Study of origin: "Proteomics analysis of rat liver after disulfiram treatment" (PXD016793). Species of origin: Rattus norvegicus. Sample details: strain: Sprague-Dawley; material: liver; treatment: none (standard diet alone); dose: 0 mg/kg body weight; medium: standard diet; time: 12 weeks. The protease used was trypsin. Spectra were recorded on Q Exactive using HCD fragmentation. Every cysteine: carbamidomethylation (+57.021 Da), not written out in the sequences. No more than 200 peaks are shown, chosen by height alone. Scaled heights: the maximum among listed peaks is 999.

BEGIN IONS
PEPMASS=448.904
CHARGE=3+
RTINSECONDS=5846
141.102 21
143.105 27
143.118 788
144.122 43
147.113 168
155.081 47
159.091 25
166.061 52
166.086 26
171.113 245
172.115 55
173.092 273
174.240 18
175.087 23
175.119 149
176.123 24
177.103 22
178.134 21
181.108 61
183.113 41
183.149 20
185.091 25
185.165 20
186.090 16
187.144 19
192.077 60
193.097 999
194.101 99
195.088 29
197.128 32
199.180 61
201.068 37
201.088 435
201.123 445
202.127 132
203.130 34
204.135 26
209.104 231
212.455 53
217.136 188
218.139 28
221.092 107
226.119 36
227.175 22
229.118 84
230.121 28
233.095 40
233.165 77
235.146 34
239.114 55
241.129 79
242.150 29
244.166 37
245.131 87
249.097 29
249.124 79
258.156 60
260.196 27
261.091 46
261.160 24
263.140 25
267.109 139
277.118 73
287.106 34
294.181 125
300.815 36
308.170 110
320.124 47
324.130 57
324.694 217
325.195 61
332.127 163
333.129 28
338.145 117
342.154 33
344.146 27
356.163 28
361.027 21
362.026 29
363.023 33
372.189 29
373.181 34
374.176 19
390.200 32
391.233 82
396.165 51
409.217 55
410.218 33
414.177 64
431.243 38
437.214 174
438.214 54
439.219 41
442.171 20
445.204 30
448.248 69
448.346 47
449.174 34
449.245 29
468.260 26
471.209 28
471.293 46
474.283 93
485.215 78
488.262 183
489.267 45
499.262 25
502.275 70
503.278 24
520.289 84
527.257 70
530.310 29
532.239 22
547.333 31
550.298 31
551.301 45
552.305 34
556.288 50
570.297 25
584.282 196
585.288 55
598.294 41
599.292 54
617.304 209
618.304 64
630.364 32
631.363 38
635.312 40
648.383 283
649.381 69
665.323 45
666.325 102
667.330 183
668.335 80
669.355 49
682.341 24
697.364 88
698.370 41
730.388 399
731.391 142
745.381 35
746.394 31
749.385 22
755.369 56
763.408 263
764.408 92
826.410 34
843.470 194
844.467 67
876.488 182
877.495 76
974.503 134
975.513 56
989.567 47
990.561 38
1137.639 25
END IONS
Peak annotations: 147.113 (y1 +K), 294.181 (y2 +F), 431.243 (y3 +H), 488.262 (y4 +G), 617.304 (y5 +E), 730.388 (y6 +L), 843.470 (y7 +I), 974.503 (y8 +M), 171.113 (b2 +AV), 242.150 (b3 +A), 599.292 (y5-H2O), 143.118 (a2), 324.130 (EGH internal), 332.127 (AEM internal), 342.154 (GHF internal), 356.163 (EMI-H2O internal), 374.176 (EMI internal), 437.214 (LEGH internal), 144.122 (a2 iso1), 172.115 (b2 iso1), 333.129 (AEM internal iso1), 438.214 (LEGH internal iso1), 489.267 (y4 iso1), 618.304 (y5 iso1), 731.391 (y6 iso1), 844.467 (y7 iso1), 975.513 (y8 iso1)
Top hit: AVAEMILEGHFK
Conf.: high
Not ruled out: nothing close
Modifications: none | Molecular formula: C61H97N15O17S | Calculated mass: 1343.6908 Da | Explained intensity: 28% | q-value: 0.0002 | Precursor neutral mass: 1343.690 Da | Residues the ladder does not order: A1-V2